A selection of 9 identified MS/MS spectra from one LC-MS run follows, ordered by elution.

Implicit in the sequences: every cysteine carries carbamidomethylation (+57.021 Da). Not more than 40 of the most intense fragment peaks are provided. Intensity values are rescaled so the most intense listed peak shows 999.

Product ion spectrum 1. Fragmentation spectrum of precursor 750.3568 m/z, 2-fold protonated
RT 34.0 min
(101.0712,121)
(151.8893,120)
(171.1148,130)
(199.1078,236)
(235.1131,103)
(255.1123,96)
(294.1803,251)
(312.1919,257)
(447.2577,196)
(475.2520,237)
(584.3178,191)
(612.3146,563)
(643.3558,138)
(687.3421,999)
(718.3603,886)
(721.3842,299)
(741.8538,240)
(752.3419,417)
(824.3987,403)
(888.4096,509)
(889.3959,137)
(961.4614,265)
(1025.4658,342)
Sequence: PTLYHHPM[Oxidation]SSASR (90%)
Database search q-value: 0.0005; Precursor neutral mass: 1498.699 Da; Order taken from the database: P1-T2, H6-R13
Peaks accounted for: 687.3421 -> y7-CH4SO, 718.3603 -> p-CH4SO++, 612.3146 -> b5, 888.4096 -> y8, 824.3987 -> y8-CH4SO, 1025.4658 -> y9, 961.4614 -> y9-CH4SO, 312.1919 -> b3, 294.1803 -> b3-H2O, 741.8538 -> p-NH3++, 475.2520 -> b4, 199.1078 -> b2, 447.2577 -> a4, 584.3178 -> a5, 171.1148 -> a2

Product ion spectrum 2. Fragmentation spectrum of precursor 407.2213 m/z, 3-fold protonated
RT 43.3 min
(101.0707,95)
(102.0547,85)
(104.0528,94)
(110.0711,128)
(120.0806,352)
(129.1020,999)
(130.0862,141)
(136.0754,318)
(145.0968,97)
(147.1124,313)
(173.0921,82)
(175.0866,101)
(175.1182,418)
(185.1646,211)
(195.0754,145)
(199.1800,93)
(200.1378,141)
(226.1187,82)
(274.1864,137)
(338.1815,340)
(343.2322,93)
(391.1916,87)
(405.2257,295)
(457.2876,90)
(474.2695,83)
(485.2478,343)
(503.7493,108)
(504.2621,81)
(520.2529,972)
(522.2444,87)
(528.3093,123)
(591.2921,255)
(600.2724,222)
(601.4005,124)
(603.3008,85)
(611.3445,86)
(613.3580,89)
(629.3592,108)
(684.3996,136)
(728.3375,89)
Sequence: AKLTNTADMVR (99%)
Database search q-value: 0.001; Protein: Ribonucleoside-diphosphate reductase subunit beta (nrdF, Q1MBD6); Species: Rhizobium johnstonii; Precursor neutral mass: 1218.642 Da; Order taken from the database: A1-K2, L3-N5
Peaks accounted for: 520.2529 -> y4, 175.1182 -> y1, 405.2257 -> y3, 591.2921 -> y5, 200.1378 -> b2, 274.1864 -> y2, 528.3093 -> b5, 629.3592 -> b6, 104.0528 -> M immonium, 343.2322 -> int KLT, 611.3445 -> b6-H2O

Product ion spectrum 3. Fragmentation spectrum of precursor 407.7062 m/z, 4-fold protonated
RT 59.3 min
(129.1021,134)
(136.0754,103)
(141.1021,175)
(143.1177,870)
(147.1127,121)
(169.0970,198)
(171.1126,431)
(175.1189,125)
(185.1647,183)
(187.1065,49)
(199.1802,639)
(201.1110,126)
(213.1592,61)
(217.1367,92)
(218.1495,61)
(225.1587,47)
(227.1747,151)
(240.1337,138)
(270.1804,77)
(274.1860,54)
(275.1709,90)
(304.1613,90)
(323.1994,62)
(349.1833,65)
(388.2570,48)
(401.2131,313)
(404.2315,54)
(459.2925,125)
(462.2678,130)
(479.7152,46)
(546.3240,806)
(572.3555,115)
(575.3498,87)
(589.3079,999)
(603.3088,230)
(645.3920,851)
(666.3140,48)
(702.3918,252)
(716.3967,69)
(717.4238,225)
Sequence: DLKGDHYELGVPER (90%)
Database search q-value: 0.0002; Protein: Glutathione synthetase (gshB, Q1MMH4); Species: Rhizobium johnstonii; Precursor neutral mass: 1626.796 Da; Order taken from the database: D1-H6, Y7-E8, L9-V11
Peaks accounted for: 401.2131 -> y3, 201.1110 -> y3++, 175.1189 -> y1, 136.0754 -> Y immonium, 304.1613 -> y2, 666.3140 -> b6, 479.7152 -> b8++
Likely co-fragmented peptide: GLVSALGAK, charge 2, m/z 408.25; its peaks: 147.1127 -> y1, 171.1126 -> b2, 218.1495 -> y2, 270.1804 -> b3, 275.1709 -> y3, 388.2570 -> y4, 459.2925 -> y5, 546.3240 -> y6, 645.3920 -> y7

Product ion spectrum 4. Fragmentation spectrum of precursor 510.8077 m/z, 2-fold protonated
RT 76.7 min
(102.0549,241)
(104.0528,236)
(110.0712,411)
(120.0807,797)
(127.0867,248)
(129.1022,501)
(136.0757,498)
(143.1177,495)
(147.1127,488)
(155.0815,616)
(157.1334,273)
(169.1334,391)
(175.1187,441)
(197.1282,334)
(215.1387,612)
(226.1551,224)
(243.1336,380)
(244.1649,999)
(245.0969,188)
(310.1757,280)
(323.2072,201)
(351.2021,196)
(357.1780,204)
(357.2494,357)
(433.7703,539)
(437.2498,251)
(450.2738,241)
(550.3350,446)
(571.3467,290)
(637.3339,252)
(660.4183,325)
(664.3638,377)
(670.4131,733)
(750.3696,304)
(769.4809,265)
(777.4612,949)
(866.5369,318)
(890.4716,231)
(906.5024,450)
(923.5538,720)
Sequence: PGPVVVDIPK (90%)
Precursor neutral mass: 1019.601 Da; Order taken from the database: V6-D7
Peaks accounted for: 244.1649 -> y2, 670.4131 -> y6, 923.5538 -> y9, 155.0815 -> b2, 433.7703 -> y8++, 129.1022 -> y1-H2O, 147.1127 -> y1, 169.1334 -> int PV-CO, 664.3638 -> b7, 357.2494 -> y3, 197.1282 -> int PV, 866.5369 -> y8, 571.3467 -> y5, 769.4809 -> y7, 127.0867 -> a2, 450.2738 -> b5, 226.1551 -> y2-H2O, 323.2072 -> a4, 351.2021 -> b4

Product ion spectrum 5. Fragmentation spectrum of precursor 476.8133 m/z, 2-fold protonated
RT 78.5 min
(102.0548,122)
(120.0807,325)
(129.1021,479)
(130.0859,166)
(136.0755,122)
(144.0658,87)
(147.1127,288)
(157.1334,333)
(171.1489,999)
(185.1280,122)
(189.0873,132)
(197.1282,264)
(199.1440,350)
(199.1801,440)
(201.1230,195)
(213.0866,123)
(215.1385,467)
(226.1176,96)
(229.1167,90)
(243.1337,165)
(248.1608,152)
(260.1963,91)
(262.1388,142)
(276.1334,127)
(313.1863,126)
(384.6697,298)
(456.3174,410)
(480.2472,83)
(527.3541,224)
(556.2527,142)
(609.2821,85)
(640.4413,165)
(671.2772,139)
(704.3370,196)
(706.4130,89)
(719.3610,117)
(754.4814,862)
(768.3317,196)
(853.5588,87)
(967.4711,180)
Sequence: VVNLAPVLK (99%)
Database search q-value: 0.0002; Precursor neutral mass: 951.612 Da; Order taken from the database: P6-V7
Peaks accounted for: 171.1489 -> a2, 754.4814 -> y7, 129.1021 -> y1-H2O, 456.3174 -> y4, 199.1440 -> b2, 157.1334 -> int LA-CO, 147.1127 -> y1, 197.1282 -> int PV, 527.3541 -> y5, 130.0859 -> y1-NH3, 640.4413 -> y6, 313.1863 -> b3, 185.1280 -> int LA, 260.1963 -> y2

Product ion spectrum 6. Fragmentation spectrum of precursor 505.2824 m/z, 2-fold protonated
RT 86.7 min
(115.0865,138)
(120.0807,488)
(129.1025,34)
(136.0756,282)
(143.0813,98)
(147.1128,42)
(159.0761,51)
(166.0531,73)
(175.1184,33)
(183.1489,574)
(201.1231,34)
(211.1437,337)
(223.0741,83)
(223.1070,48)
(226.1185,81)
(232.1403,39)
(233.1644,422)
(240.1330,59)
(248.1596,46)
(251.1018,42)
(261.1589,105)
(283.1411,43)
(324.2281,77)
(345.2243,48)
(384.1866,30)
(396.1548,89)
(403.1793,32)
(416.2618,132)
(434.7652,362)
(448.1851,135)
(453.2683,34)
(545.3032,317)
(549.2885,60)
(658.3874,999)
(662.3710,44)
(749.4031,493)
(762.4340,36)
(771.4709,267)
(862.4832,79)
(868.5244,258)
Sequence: FLSLSDVTK (99%)
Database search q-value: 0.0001; Precursor neutral mass: 1008.550 Da; Order taken from the database: S5-V7
Peaks accounted for: 749.4031 -> y7, 120.0807 -> F immonium, 233.1644 -> a2, 261.1589 -> b2, 862.4832 -> y8, 549.2885 -> y5, 248.1596 -> y2, 662.3710 -> y6, 147.1128 -> y1, 129.1025 -> y1-H2O, 403.1793 -> int SLSD
Likely co-fragmented peptide: AAPILEALGR, charge 2, m/z 505.80; its peaks: 143.0813 -> b2, 175.1184 -> y1, 232.1403 -> y2, 240.1330 -> b3, 345.2243 -> y3, 416.2618 -> y4, 545.3032 -> y5, 658.3874 -> y6, 771.4709 -> y7, 868.5244 -> y8

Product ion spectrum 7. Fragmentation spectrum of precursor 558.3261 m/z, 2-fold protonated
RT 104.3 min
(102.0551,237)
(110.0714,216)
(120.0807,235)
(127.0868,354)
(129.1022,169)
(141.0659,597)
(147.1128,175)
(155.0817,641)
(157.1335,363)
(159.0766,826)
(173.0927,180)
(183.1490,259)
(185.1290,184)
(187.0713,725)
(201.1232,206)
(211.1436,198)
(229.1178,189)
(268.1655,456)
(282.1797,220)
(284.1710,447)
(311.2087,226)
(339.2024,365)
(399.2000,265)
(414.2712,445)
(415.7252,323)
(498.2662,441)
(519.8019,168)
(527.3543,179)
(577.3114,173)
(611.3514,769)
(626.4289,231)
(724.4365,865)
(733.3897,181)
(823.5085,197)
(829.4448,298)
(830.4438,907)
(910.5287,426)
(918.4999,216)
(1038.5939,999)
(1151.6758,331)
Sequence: LDNFVLPIGK (90%)
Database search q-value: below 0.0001; Precursor neutral mass: 1114.638 Da; Order taken from the database: L1-D2, N3-F4, P7-G9
Peaks accounted for: 414.2712 -> y4, 120.0807 -> F immonium, 626.4289 -> y6, 201.1232 -> a2, 229.1178 -> b2, 527.3543 -> y5, 147.1128 -> y1, 129.1022 -> y1-H2O
Likely co-fragmented peptide: GEGPLAIGASVLLVDHK, charge 3, m/z 559.32; its peaks: 187.0713 -> b2, 284.1710 -> y2, 399.2000 -> y3, 498.2662 -> y4, 611.3514 -> y5, 724.4365 -> y6, 823.5085 -> y7, 1038.5939 -> y10, 1151.6758 -> y11

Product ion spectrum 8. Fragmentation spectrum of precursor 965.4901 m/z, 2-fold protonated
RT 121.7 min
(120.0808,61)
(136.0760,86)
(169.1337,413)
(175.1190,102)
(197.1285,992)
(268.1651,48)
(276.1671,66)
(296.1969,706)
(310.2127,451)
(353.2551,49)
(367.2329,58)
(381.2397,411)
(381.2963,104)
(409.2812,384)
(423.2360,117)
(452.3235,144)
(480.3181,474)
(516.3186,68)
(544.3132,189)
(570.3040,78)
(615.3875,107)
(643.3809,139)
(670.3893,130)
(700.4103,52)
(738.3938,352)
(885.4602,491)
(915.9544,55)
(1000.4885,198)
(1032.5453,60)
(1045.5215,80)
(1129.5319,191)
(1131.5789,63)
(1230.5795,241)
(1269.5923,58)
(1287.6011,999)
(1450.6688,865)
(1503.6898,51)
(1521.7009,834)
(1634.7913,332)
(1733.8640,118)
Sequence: VPVIAYGTEDFPAFFTR (99%)
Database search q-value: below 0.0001; Precursor neutral mass: 1928.966 Da; Order taken from the database: P12-A13
Peaks accounted for: 1287.6011 -> y11, 197.1285 -> b2, 1450.6688 -> y12, 1521.7009 -> y13, 296.1969 -> b3, 885.4602 -> y7, 480.3181 -> b5, 310.2127 -> int PVI, 169.1337 -> a2, 409.2812 -> b4, 738.3938 -> y6, 1634.7913 -> y14, 1230.5795 -> y10, 1000.4885 -> y8, 1129.5319 -> y9, 544.3132 -> int PVIAY, 452.3235 -> a5, 643.3809 -> b6, 1733.8640 -> y15, 423.2360 -> y3, 615.3875 -> a6, 175.1190 -> y1, 136.0760 -> Y immonium, 1045.5215 -> b10, 570.3040 -> y4, 276.1671 -> y2, 120.0808 -> F immonium, 1269.5923 -> y11-H2O, 915.9544 -> y16++, 1503.6898 -> y13-H2O

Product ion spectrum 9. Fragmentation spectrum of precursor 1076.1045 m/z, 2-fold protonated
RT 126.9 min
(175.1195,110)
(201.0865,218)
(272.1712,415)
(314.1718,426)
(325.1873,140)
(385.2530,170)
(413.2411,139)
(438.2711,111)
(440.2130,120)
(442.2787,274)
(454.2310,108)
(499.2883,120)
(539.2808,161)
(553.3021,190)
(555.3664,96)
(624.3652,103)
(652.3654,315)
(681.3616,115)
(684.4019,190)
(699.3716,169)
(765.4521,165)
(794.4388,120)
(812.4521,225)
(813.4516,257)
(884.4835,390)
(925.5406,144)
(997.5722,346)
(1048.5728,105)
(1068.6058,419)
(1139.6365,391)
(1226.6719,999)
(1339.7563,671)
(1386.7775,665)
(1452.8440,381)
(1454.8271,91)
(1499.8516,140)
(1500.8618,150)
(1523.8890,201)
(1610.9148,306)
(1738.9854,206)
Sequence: EAIVQSALLSAALAEEIGLPR (99%)
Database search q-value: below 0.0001; Precursor neutral mass: 2150.194 Da; Order taken from the database: E1-A2
Peaks accounted for: 1226.6719 -> y12, 1339.7563 -> y13, 314.1718 -> b3, 1068.6058 -> y10, 272.1712 -> y2, 1139.6365 -> y11, 884.4835 -> y8, 1452.8440 -> y14, 997.5722 -> y9, 1610.9148 -> y16, 442.2787 -> y4, 813.4516 -> y7, 812.4521 -> b8, 201.0865 -> b2, 1738.9854 -> y17, 1523.8890 -> y15, 684.4019 -> y6, 385.2530 -> y3, 699.3716 -> b7, 925.5406 -> b9, 413.2411 -> b4, 794.4388 -> b8-H2O, 681.3616 -> b7-H2O, 175.1195 -> y1, 555.3664 -> y5

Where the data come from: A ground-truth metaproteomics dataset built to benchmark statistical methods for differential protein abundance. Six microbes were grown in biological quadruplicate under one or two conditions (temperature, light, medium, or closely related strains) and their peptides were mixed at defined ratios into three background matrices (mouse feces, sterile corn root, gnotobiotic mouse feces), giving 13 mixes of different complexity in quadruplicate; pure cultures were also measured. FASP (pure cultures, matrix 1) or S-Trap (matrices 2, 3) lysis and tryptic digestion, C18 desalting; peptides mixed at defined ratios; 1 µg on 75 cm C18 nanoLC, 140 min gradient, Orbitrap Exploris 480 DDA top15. Protein cleavage by trypsin. Instrument used: Orbitrap Exploris 480. Fragmentation used: HCD.